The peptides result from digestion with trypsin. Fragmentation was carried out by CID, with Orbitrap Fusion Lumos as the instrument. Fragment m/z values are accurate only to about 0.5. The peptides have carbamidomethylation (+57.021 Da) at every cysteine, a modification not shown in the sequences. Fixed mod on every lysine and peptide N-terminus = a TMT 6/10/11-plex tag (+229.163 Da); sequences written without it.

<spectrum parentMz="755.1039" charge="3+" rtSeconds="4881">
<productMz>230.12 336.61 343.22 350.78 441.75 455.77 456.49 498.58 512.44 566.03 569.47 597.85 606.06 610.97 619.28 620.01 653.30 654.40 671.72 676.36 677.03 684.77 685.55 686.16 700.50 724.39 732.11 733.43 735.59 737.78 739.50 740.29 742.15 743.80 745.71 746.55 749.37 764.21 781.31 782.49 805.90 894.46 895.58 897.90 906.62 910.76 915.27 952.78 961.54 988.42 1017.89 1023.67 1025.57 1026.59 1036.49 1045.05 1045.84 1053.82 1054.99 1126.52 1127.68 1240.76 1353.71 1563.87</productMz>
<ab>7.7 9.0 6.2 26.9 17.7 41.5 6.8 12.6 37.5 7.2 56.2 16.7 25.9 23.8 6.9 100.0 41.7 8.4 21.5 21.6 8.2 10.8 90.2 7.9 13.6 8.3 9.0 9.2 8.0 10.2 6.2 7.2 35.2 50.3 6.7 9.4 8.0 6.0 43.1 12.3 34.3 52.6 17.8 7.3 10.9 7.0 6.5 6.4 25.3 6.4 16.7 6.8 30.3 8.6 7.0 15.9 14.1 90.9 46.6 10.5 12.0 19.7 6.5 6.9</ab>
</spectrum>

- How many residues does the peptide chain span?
  15 residues in total.

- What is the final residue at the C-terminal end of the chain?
  That is arginine (R).

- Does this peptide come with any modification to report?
  No reportable modification.

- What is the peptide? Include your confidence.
  1) LKPLLNTMIQSNYNR, 0.99

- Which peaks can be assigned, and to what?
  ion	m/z
b1	343.22
b2^2+	350.78
b4^2+	455.77
b5^2+	512.44
b6^2+	569.47
b7-H2O^2+	610.97
b7^2+	620.01
y5	653.30
y5 M+1	654.40
b8-H2O^2+	676.36
b8^2+	685.55
b2	700.50
b9^2+	742.15
p-H2O^3+	749.37
y6-NH3	764.21
y6	781.31
b10^2+	805.90
y7	894.46
y7 M+1	895.58
b12^2+	906.62
b4	910.76
b13^2+	988.42
b5	1023.67
y8	1025.57
y8 M+1	1026.59
b14^2+	1045.05
y9	1126.52
y10	1240.76
y11	1353.71
y13	1563.87

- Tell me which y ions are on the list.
  y5, y6, y7, y8, y9, y10, y11 and y13.

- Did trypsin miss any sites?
  Zero missed sites.

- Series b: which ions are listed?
  b1, b2, b4, b5, b6, b7, b8, b9, b10, b12, b13 and b14.